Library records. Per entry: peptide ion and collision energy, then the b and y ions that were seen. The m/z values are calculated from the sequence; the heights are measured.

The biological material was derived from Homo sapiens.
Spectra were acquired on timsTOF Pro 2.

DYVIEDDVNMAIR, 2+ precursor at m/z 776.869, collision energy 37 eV
279.098; 0.82 = b2
288.203; 1.00 = y2
359.240; 0.51 = y3
378.166; 0.87 = b3
490.281; 0.45 = y4
491.250; 0.46 = b4
604.324; 0.86 = y5
620.293; 0.11 = b5
703.392; 0.26 = y6
735.320; 0.37 = b6
818.419; 0.37 = y7
933.446; 0.36 = y8
1062.488; 0.23 = y9
1063.458; 0.41 = b9
1175.573; 0.36 = y10

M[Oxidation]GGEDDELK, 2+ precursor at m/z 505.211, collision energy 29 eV
260.197; 0.08 = y2
389.239; 0.18 = y3
504.266; 1.00 = y4
506.155; 0.09 = b5
619.293; 0.77 = y5
621.182; 0.78 = b6
748.336; 0.08 = y6
750.225; 0.09 = b7
805.357; 0.19 = y7
862.379; 0.33 = y8
863.309; 0.32 = b8

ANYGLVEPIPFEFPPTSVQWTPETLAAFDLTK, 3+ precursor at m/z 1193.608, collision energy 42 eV
248.160; 0.42 = y2
361.245; 0.32 = y3
476.271; 0.25 = y4
519.256; 0.48 = b5
603.324; 0.84 = y11(2+)
618.325; 0.85 = b6
623.340; 0.24 = y5
653.848; 0.85 = y12(2+)
694.377; 0.10 = y6
746.888; 0.34 = y13(2+)
747.367; 0.54 = b7
765.414; 0.25 = y7
810.917; 0.25 = y14(2+)
844.420; 0.12 = b8
903.967; 0.20 = y16(2+)
957.504; 0.64 = b9
979.546; 0.11 = y9
1003.017; 0.11 = y18(2+)
1051.544; 1.00 = y19(2+)
1125.078; 0.41 = y20(2+)
1189.599; 0.11 = y21(2+)
1205.641; 0.47 = y11
1306.689; 0.11 = y12
1311.660; 0.31 = y23(2+)
1416.728; 0.21 = y25(2+)

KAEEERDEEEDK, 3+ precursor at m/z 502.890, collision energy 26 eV
262.140; 0.16 = y2
460.701; 0.46 = y7(2+)
494.223; 0.21 = b8(2+)
525.223; 0.34 = y8(2+)
558.744; 0.36 = b9(2+)
589.744; 1.00 = y9(2+)
623.265; 0.20 = b10(2+)
654.265; 0.52 = y10(2+)
680.779; 0.39 = b11(2+)
689.784; 1.00 = y11(2+)
764.294; 0.29 = y6
1178.481; 0.18 = y9

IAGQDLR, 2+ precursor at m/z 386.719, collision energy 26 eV
288.203; 0.17 = y2
403.230; 0.17 = y3
485.235; 0.16 = b5
531.289; 0.19 = y4
588.310; 0.72 = y5
659.347; 1.00 = y6

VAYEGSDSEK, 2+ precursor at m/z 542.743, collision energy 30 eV
334.176; 0.52 = b3
478.214; 0.79 = y4
520.240; 0.68 = b5
565.246; 0.53 = y5
622.268; 0.39 = y6
751.310; 1.00 = y7
914.374; 0.60 = y8
985.411; 0.40 = y9

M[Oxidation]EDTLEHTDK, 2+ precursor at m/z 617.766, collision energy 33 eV
262.140; 0.27 = y2
277.085; 0.47 = b2
363.187; 0.23 = y3
392.112; 0.11 = b3
493.160; 0.67 = b4
500.246; 1.00 = y4
606.244; 0.26 = b5
629.289; 0.62 = y5
735.287; 0.60 = b6
742.373; 0.86 = y6
843.421; 0.47 = y7
958.448; 0.91 = y8
973.393; 0.37 = b8
1087.490; 0.12 = y9
1088.420; 0.29 = b9

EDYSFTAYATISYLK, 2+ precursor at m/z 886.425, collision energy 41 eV
245.077; 0.95 = b2
260.197; 0.62 = y2
408.140; 0.45 = b3
423.260; 0.36 = y3
495.172; 1.00 = b4
510.292; 0.81 = y4
623.376; 0.84 = y5
642.241; 0.52 = b5
724.424; 0.36 = y6
743.288; 0.72 = b6
795.461; 0.84 = y7
814.325; 0.19 = b7
958.524; 0.41 = y8
1029.562; 0.57 = y9
1130.609; 0.40 = y10
1277.678; 0.41 = y11

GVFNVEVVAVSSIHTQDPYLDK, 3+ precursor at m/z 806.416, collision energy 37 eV
262.140; 0.70 = y2
304.166; 0.43 = b3
318.174; 0.25 = y5(2+)
375.224; 0.30 = y3
418.208; 0.37 = b4
490.240; 0.33 = y8(2+)
517.277; 0.94 = b5
558.770; 0.59 = y9(2+)
615.312; 0.56 = y10(2+)
635.340; 0.39 = y5
646.320; 0.44 = b6
658.828; 0.52 = y11(2+)
702.344; 0.45 = y12(2+)
745.388; 1.00 = b7
750.367; 0.11 = y6
751.878; 0.46 = y13(2+)
787.396; 0.23 = y14(2+)
836.931; 0.43 = y15(2+)
844.456; 0.40 = b8
878.425; 0.19 = y7
886.465; 0.54 = y16(2+)
950.986; 0.84 = y17(2+)
979.473; 0.22 = y8
1000.520; 0.44 = y18(2+)
1057.542; 0.11 = y19(2+)
1116.532; 0.32 = y9
1131.076; 0.21 = y20(2+)
1403.680; 0.18 = y12

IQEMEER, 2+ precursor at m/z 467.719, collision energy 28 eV
242.150; 0.27 = b2
304.162; 0.16 = y2
371.193; 0.15 = b3
433.204; 0.53 = y3
564.245; 0.48 = y4
693.287; 1.00 = y5
821.346; 0.71 = y6

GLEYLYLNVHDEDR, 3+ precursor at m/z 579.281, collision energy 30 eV
290.146; 0.34 = y2
300.155; 0.14 = b3
385.675; 0.35 = y6(2+)
419.188; 0.33 = y3
442.696; 0.40 = y7(2+)
463.219; 0.42 = b4
499.239; 1.00 = y8(2+)
534.215; 0.07 = y4
580.770; 0.60 = y9(2+)
637.312; 0.33 = y10(2+)
671.274; 0.39 = y5
718.844; 0.48 = y11(2+)
739.366; 0.17 = b6
770.343; 0.42 = y6
783.365; 0.32 = y12(2+)
884.386; 0.28 = y7
997.470; 0.12 = y8
1160.533; 0.06 = y9